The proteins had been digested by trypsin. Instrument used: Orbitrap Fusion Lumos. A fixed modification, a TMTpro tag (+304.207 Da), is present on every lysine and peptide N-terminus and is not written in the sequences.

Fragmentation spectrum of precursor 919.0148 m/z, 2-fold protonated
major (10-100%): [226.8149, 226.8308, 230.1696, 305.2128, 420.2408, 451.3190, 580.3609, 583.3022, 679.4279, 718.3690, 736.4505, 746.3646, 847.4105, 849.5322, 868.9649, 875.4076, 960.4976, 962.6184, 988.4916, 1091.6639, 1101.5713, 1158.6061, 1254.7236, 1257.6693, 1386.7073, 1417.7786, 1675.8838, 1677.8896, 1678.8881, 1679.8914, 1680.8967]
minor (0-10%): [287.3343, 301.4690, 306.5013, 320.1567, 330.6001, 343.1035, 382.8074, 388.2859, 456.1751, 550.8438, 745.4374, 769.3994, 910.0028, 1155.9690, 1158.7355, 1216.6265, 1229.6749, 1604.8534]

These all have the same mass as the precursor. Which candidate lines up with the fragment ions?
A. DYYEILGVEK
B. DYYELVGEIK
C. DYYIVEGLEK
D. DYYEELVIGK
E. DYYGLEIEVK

Pick A, DYYEILGVEK. The counts of b and y ions that match are 18 for A, 12 for B, 10 for C, 11 for D and 10 for E.

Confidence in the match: high, 99%
Peak annotations: 305.2128 = tag ion, 420.2408 = b1, 451.3190 = y1, 456.1751 = int. YYE, 580.3609 = y2, 583.3022 = b2, 679.4279 = y3, 718.3690 = a3, 736.4505 = y4, 746.3646 = b3, 847.4105 = a4, 849.5322 = y5, 875.4076 = b4, 910.0028 = precursor-H2O++, 960.4976 = a5, 962.6184 = y6, 988.4916 = b5, 1091.6639 = y7, 1101.5713 = b6, 1158.6061 = b7, 1229.6749 = a8, 1254.7236 = y8, 1257.6693 = b8, 1386.7073 = b9, 1417.7786 = y9